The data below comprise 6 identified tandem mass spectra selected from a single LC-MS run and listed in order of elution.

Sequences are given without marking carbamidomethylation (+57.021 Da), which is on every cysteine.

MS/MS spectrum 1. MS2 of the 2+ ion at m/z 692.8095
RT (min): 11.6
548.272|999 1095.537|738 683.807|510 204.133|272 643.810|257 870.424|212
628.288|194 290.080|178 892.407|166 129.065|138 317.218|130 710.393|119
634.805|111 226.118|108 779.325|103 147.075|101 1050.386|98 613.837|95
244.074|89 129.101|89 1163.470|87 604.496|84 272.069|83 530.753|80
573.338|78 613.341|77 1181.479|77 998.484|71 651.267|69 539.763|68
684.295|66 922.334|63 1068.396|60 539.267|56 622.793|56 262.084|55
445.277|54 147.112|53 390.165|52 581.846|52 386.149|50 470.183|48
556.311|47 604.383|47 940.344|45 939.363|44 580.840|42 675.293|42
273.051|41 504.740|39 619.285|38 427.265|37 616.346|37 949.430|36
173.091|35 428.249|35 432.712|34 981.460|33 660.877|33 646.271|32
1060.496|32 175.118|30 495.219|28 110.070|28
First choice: ECPQCHQQIGK (0.99)
Share of listed intensity explained: 71%
Identified fragments:
548.272|999(y9++) 1095.537|738(y9) 683.807|510(precursor-H2O++) 204.133|272(y2) 643.810|257(?) 870.424|212(y7)
628.288|194(y10++) 290.080|178(b2) 892.407|166(?) 129.065|138(?) 317.218|130(y3) 710.393|119(y6)
634.805|111(?) 226.118|108(internal-PQ) 779.325|103(internal-PQCHQQ) 147.075|101(?) 1050.386|98(b8-H2O) 613.837|95(?)
244.074|89(?) 129.101|89(y1-H2O) 1163.470|87(b9-H2O) 604.496|84(?) 272.069|83(b2-H2O) 530.753|80(?)
573.338|78(y5) 613.341|77(?) 1181.479|77(b9) 998.484|71(y8) 651.267|69(internal-PQCHQ) 539.763|68(y9-NH3++)
684.295|66(precursor-NH3++) 922.334|63(b7-H2O) 1068.396|60(b8) 539.267|56(?) 622.793|56(?) 262.084|55(a2)
445.277|54(y4) 147.112|53(y1) 390.165|52(?) 581.846|52(?) 386.149|50(internal-CPQ) 470.183|48(?)
556.311|47(y5-NH3) 604.383|47(?) 940.344|45(b7) 939.363|44(?) 580.840|42(?) 675.293|42(?)
273.051|41(?) 504.740|39(?) 619.285|38(?) 427.265|37(y4-H2O) 616.346|37(?) 949.430|36(?)
173.091|35(?) 428.249|35(y4-NH3) 432.712|34(?) 981.460|33(y8-NH3) 660.877|33(?) 646.271|32(?)
1060.496|32(?) 175.118|30(?) 495.219|28(?) 110.070|28(immonium H)

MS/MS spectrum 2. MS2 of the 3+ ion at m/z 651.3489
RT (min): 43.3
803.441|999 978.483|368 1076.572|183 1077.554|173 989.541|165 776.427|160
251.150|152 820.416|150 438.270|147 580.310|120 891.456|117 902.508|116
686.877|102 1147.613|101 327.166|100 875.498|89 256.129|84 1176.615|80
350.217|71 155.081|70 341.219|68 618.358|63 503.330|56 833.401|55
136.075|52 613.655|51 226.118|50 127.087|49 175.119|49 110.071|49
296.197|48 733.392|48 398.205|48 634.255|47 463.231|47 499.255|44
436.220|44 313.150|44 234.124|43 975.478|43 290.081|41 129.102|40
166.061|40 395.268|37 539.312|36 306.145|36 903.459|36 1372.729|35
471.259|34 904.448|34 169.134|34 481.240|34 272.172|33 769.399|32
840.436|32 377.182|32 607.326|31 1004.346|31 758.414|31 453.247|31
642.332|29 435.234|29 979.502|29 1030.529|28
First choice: LHVTEPVVVSASDDKTVR (0.90)
Share of listed intensity explained: 39%
Identified fragments:
803.441|999(?) 978.483|368(y9) 1076.572|183(?) 1077.554|173(y10) 989.541|165(?) 776.427|160(b7)
251.150|152(b2) 820.416|150(y7) 438.270|147(?) 580.310|120(b5) 891.456|117(y8) 902.508|116(?)
686.877|102(y13++) 1147.613|101(?) 327.166|100(?) 875.498|89(b8) 256.129|84(?) 1176.615|80(y11)
350.217|71(b3) 155.081|70(?) 341.219|68(?) 618.358|63(y5) 503.330|56(y4) 833.401|55(?)
136.075|52(?) 613.655|51(y17+++) 226.118|50(?) 127.087|49(?) 175.119|49(y1) 110.071|49(immonium H)
296.197|48(internal-PVV) 733.392|48(y6) 398.205|48(?) 634.255|47(?) 463.231|47(?) 499.255|44(?)
436.220|44(?) 313.150|44(?) 234.124|43(?) 975.478|43(?) 290.081|41(?) 129.102|40(?)
166.061|40(?) 395.268|37(internal-PVVV) 539.312|36(?) 306.145|36(?) 903.459|36(?) 1372.729|35(y13)
471.259|34(?) 904.448|34(?) 169.134|34(?) 481.240|34(y9-NH3++) 272.172|33(?) 769.399|32(?)
840.436|32(?) 377.182|32(?) 607.326|31(?) 1004.346|31(?) 758.414|31(b7-H2O) 453.247|31(?)
642.332|29(?) 435.234|29(?) 979.502|29(?) 1030.529|28(?)
Likely interfering peptide: GPASSVPVTYAPR [z=2] - b2 155.08, b3 226.12, y2 272.17, b4 313.15, b6 499.26, y7 803.44, y8 902.51, y9 989.54, y10 1076.57, y11 1147.61

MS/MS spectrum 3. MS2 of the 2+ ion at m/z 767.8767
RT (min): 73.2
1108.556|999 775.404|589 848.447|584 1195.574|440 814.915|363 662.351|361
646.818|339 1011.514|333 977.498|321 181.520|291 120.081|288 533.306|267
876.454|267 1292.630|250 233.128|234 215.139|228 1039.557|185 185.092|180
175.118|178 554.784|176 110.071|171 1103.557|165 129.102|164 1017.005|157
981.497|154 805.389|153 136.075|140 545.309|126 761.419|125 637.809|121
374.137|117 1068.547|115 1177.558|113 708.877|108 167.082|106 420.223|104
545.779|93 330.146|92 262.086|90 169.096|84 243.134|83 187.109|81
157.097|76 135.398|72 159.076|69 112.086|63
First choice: ELPSMTTPMALSEK (0.90)
Share of listed intensity explained: 30%
Identified fragments:
1108.556|999(?) 775.404|589(y7) 848.447|584(?) 1195.574|440(y11) 814.915|363(?) 662.351|361(?)
646.818|339(y12++) 1011.514|333(?) 977.498|321(y9) 181.520|291(?) 120.081|288(?) 533.306|267(?)
876.454|267(y8) 1292.630|250(y12) 233.128|234(?) 215.139|228(a2) 1039.557|185(?) 185.092|180(?)
175.118|178(?) 554.784|176(?) 110.071|171(?) 1103.557|165(?) 129.102|164(y1-H2O) 1017.005|157(?)
981.497|154(?) 805.389|153(?) 136.075|140(?) 545.309|126(?) 761.419|125(?) 637.809|121(y12-H2O++)
374.137|117(?) 1068.547|115(?) 1177.558|113(y11-H2O) 708.877|108(?) 167.082|106(?) 420.223|104(?)
545.779|93(?) 330.146|92(?) 262.086|90(?) 169.096|84(?) 243.134|83(b2) 187.109|81(?)
157.097|76(?) 135.398|72(?) 159.076|69(?) 112.086|63(?)
Likely interfering peptide: ASFPM[Oxidation]ESTTGPAPYSVELSTGR [z=3] - b2 159.08, y1 175.12, y4 420.22, y5 533.31, y6 662.35, y7 761.42, y8 848.45, y9 1011.51

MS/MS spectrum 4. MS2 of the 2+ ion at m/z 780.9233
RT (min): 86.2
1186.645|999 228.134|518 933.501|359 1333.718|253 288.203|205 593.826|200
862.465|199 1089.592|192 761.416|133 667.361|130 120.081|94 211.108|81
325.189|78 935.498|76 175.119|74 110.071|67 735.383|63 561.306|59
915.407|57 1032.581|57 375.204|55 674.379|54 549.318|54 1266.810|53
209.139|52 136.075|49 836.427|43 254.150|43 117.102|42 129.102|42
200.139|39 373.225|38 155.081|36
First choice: VQFPGVATSIASDLR (0.99)
Share of listed intensity explained: 83%
Identified fragments:
1186.645|999(y12) 228.134|518(b2) 933.501|359(y9) 1333.718|253(y13) 288.203|205(y2) 593.826|200(y12++)
862.465|199(y8) 1089.592|192(y11) 761.416|133(y7) 667.361|130(y13++) 120.081|94(immonium F) 211.108|81(b2-NH3)
325.189|78(internal-PGVA) 935.498|76(?) 175.119|74(y1) 110.071|67(?) 735.383|63(?) 561.306|59(?)
915.407|57(?) 1032.581|57(?) 375.204|55(b3) 674.379|54(y6) 549.318|54(?) 1266.810|53(?)
209.139|52(?) 136.075|49(?) 836.427|43(?) 254.150|43(internal-PGV) 117.102|42(?) 129.102|42(?)
200.139|39(a2) 373.225|38(?) 155.081|36(internal-PG)

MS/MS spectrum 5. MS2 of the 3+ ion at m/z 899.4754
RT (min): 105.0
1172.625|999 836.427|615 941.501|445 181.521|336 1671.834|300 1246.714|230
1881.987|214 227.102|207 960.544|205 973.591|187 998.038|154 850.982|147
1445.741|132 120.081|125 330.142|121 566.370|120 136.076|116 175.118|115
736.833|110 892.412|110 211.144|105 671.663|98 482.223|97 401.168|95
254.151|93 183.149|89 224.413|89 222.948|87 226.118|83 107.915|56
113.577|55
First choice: NSQTASLLPLPESSVPDWNLFRPK (0.90)
Share of listed intensity explained: 64%
Identified fragments:
1172.625|999(y9) 836.427|615(y14++) 941.501|445(y16++) 181.521|336(?) 1671.834|300(y14) 1246.714|230(?)
1881.987|214(y16) 227.102|207(internal-PE) 960.544|205(y7) 973.591|187(?) 998.038|154(y17++) 850.982|147(?)
1445.741|132(y12) 120.081|125(immonium F) 330.142|121(b3) 566.370|120(?) 136.076|116(?) 175.118|115(?)
736.833|110(?) 892.412|110(?) 211.144|105(internal-LP) 671.663|98(?) 482.223|97(?) 401.168|95(internal-PESS)
254.151|93(?) 183.149|89(internal-LP-CO) 224.413|89(?) 222.948|87(?) 226.118|83(?) 107.915|56(?)
113.577|55(?)

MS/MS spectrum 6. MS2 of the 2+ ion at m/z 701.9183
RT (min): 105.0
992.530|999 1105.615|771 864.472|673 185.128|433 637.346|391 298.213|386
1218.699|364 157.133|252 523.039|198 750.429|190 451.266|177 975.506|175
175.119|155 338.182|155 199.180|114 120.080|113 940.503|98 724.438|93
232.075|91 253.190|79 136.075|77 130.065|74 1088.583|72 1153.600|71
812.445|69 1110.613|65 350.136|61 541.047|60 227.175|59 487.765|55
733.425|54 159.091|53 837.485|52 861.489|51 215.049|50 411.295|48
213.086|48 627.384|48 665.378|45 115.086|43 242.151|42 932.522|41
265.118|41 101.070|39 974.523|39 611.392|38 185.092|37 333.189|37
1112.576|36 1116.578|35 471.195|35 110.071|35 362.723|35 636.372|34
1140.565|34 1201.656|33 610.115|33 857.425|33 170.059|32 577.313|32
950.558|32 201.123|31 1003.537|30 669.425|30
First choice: ALLLQNLWIYR (0.90)
Share of listed intensity explained: 72%
Identified fragments:
992.530|999(y7) 1105.615|771(y8) 864.472|673(y6) 185.128|433(b2) 637.346|391(y4) 298.213|386(b3)
1218.699|364(y9) 157.133|252(a2) 523.039|198(?) 750.429|190(y5) 451.266|177(y3) 975.506|175(y7-NH3)
175.119|155(y1) 338.182|155(y2) 199.180|114(internal-LL-CO) 120.080|113(?) 940.503|98(?) 724.438|93(?)
232.075|91(?) 253.190|79(?) 136.075|77(immonium Y) 130.065|74(?) 1088.583|72(y8-NH3) 1153.600|71(?)
812.445|69(?) 1110.613|65(?) 350.136|61(?) 541.047|60(?) 227.175|59(internal-LL) 487.765|55(?)
733.425|54(?) 159.091|53(immonium W) 837.485|52(?) 861.489|51(?) 215.049|50(?) 411.295|48(b4)
213.086|48(?) 627.384|48(?) 665.378|45(?) 115.086|43(?) 242.151|42(internal-LQ) 932.522|41(?)
265.118|41(?) 101.070|39(immonium Q) 974.523|39(?) 611.392|38(?) 185.092|37(?) 333.189|37(?)
1112.576|36(?) 1116.578|35(?) 471.195|35(?) 110.071|35(?) 362.723|35(?) 636.372|34(b6-NH3)
1140.565|34(?) 1201.656|33(?) 610.115|33(?) 857.425|33(?) 170.059|32(?) 577.313|32(?)
950.558|32(?) 201.123|31(?) 1003.537|30(?) 669.425|30(?)

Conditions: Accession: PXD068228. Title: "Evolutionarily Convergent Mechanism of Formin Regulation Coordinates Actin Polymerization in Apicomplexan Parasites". This one is from Toxoplasma gondii ME49. Bead-bound proteins boiled in reducing buffer, partly separated on 12% Bis-Tris gel, Coomassie-stained, excised, reduced, alkylated, trypsin-digested in gel; 2 h C18 nanoLC on Orbitrap Eclipse, data-dependent HCD MS2. Protein cleavage by trypsin. The mass spectrometer was Orbitrap Eclipse.